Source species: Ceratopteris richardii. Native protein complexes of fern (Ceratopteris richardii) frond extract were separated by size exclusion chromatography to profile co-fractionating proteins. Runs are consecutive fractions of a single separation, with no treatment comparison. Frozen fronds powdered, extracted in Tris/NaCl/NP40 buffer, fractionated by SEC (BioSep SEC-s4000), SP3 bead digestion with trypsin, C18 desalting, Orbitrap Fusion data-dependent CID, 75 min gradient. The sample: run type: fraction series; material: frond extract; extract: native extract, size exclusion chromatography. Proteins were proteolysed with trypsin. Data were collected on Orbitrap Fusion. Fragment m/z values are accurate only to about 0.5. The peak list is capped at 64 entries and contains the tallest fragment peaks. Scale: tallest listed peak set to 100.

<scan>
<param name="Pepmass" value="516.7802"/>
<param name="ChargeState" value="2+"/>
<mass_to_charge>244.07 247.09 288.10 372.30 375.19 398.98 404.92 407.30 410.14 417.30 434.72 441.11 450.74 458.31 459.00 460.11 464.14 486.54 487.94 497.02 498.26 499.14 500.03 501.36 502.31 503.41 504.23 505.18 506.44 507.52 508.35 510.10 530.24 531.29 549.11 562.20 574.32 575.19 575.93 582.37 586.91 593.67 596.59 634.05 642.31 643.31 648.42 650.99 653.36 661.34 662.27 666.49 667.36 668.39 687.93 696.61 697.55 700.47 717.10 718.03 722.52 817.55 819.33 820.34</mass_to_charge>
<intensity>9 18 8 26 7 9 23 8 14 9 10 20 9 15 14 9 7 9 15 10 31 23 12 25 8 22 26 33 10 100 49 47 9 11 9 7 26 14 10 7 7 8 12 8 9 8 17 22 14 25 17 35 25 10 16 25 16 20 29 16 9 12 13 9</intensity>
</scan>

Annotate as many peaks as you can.
244.07: y2, 372.30: y3 or b3, 404.92: y7^2, 503.41: y4, 507.52: parent-H2O^2, 530.24: b5, 574.32: y5, 661.34: b6 or y6

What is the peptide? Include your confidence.
(pyro)-QIFSAMKPK (strong)

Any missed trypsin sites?
Zero missed sites.

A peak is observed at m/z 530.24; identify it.
Identity of m/z 530.24: b5 - the first 5 residues (QIFSA), charge 1+.